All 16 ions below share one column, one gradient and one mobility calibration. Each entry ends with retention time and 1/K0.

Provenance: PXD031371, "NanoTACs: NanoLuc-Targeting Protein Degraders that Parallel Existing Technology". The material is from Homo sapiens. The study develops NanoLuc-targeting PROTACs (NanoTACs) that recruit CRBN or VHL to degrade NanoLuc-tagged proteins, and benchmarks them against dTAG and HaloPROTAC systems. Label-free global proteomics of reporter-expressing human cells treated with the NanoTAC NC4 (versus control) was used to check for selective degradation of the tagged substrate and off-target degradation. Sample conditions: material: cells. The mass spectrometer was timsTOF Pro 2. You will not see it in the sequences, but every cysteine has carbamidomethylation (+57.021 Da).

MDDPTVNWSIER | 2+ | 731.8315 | 77.4 min | 0.960
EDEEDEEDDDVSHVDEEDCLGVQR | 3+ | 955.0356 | 67.0 min | 0.949
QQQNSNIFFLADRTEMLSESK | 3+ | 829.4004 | 92.1 min | 1.008
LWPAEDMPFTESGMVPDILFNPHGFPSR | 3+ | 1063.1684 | 112.7 min | 1.036
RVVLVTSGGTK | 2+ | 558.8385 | 33.1 min | 0.864
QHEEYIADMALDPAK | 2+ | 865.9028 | 70.0 min | 1.061
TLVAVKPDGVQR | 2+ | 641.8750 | 44.1 min | 0.943
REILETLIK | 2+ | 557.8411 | 66.0 min | 0.872
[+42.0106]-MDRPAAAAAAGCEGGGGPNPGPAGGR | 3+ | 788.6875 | 56.9 min | 1.023
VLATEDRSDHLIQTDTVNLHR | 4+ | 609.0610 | 58.9 min | 0.858
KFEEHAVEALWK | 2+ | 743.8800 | 63.2 min | 1.013
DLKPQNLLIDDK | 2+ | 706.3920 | 70.7 min | 0.994
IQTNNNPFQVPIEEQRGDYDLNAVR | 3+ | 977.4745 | 88.9 min | 1.005
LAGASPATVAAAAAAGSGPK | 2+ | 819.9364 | 66.4 min | 1.041
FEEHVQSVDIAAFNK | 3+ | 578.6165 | 72.1 min | 0.787
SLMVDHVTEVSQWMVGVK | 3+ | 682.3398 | 96.5 min | 0.909